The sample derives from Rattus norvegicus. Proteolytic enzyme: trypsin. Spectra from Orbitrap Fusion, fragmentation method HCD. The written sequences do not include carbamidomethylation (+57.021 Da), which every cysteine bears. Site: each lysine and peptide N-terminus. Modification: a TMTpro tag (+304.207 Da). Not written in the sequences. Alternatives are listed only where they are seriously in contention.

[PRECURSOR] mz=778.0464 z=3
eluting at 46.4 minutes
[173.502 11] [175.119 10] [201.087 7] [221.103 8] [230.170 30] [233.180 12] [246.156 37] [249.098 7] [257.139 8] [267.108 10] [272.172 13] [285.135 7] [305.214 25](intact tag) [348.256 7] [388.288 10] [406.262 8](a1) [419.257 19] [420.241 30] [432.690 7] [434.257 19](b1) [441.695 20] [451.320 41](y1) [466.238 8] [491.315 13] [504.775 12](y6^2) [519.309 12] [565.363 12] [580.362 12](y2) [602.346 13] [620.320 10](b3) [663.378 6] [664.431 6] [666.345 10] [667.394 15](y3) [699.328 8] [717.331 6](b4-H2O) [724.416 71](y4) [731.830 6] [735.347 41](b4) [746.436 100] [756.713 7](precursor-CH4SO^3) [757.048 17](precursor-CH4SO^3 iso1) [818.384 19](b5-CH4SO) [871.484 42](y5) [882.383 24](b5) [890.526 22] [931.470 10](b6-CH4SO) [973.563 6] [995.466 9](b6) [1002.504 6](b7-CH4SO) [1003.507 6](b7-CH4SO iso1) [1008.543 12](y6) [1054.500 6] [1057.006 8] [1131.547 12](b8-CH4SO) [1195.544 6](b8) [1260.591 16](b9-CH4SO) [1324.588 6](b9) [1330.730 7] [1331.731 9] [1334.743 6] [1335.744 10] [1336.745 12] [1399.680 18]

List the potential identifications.
EGEDM(+15.99)IAEEHFGSEK [near certain, 99%]